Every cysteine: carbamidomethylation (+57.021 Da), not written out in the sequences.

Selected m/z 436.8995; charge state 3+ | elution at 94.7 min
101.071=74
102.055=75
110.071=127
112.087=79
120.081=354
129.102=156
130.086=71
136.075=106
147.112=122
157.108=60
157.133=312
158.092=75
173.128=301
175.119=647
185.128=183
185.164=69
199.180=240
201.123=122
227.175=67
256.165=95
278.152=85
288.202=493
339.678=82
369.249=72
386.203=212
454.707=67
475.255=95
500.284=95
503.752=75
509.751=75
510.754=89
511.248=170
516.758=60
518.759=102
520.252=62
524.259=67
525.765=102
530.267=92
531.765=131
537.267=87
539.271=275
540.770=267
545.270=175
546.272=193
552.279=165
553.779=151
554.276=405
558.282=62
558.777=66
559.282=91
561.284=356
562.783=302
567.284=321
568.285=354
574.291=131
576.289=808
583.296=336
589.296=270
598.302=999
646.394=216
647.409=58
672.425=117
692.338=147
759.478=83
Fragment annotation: 175.12 y1, 288.20 y2, 562.78 y10²⁺, 598.30 y11²⁺, 185.13 b2, 256.17 b3, 157.11 y1-H2O, 158.09 y1-NH3, 553.78 y10-H2O²⁺, 554.28 y10-NH3²⁺, 589.30 y11-H2O²⁺, 157.13 a2, 112.09 immonium R-NH3
Top candidate: IAATILTSPDLR and a calcium ion in place of two protons (+37.947 Da), position not fixed by the fragments
Reliability: 0.25

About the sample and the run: Source species: Mus musculus. Whole brain lysed in RIPA, reduced, alkylated, chloroform/methanol precipitated, LysC/trypsin digested, C18 desalted; nanoLC (nanoACQUITY C18, 180 min gradient) on Q Exactive Plus, data-dependent top-20 HCD, label-free quantification. Sample conditions: material: whole brain; genotype: microglia-specific Grb2 knockout (Cx3cr1-Cre Grb2 fl/fl); health: hydrocephalus. The protein sample was treated with trypsin for digestion. Which instrument and fragmentation? Q Exactive Plus and HCD.